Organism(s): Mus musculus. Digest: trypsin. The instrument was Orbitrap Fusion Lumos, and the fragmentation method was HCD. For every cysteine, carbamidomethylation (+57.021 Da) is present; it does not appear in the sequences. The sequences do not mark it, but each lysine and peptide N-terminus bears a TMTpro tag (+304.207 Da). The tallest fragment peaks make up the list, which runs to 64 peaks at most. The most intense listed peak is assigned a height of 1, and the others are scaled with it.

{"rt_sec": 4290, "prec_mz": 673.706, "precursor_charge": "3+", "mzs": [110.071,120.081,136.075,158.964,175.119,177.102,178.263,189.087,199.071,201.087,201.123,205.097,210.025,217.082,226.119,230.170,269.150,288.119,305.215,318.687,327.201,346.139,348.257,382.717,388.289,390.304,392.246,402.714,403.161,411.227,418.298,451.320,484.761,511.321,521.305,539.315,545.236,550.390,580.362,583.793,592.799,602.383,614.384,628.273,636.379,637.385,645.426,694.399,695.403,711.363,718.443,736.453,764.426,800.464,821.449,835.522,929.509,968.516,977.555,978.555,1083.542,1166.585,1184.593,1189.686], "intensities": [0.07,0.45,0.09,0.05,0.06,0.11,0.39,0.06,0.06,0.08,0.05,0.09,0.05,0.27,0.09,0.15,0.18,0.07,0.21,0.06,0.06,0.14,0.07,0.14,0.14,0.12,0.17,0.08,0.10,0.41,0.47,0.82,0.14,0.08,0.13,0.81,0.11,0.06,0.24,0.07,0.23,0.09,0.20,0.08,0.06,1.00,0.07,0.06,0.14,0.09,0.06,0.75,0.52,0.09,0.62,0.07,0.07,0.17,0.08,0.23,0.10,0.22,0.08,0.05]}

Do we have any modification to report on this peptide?
Negative.

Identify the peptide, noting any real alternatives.
1. SFPQGFDTVVGEK	99%

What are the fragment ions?
* 120.081 = imm F
* 177.102 = int(GF-CO)
* 189.087 = int(DT-CO)
* 199.071 = int(DT-H2O)
* 201.123 = int(TV)
* 205.097 = int(GF)
* 217.082 = int(DT)
* 226.119 = int(PQ)
* 305.215 = tag ion
* 392.246 = b1
* 451.320 = y1
* 511.321 = a2
* 521.305 = b2-H2O
* 539.315 = b2
* 545.236 = int(PQGFD)
* 580.362 = y2
* 637.385 = y3
* 718.443 = y4-H2O
* 736.453 = y4
* 764.426 = b4
* 821.449 = b5
* 835.522 = y5
* 968.516 = b6
* 1083.542 = b7
* 1166.585 = b8-H2O
* 1184.593 = b8

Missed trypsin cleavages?
There are none.